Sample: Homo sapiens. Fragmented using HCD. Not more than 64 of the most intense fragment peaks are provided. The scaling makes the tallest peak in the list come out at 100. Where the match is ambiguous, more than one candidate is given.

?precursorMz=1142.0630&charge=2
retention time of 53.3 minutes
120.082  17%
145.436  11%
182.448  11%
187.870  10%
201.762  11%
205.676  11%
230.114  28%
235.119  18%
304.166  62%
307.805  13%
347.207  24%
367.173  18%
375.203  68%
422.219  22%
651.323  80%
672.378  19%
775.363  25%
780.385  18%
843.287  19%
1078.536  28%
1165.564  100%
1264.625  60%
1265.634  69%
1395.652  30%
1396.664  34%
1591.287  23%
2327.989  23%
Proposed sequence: GVFAVDGELMVSEAVQGQVHPN
Probability correct: 0.90
Next best: -
Modifications: none | Error: +5.0 ppm | Bonds covered: 9 of 21 | Source protein: Sphingosine kinase 1 (SPHK1, Q9NYA1) | Order not fixed by the main ion series: G1-F3, V5-E8, L9-M10, E13-Q16, G17-V19, P21-N22
Peak annotations:
m/z 120.082: immonium F
m/z 230.114: y2
m/z 235.119: int. HP
m/z 304.166: b3
m/z 347.207: a4
m/z 367.173: y3
m/z 375.203: b4
m/z 651.323: y6
m/z 775.363: b8
m/z 1078.536: y10
m/z 1165.564: y11
m/z 1264.625: y12
m/z 1265.634: y12 13C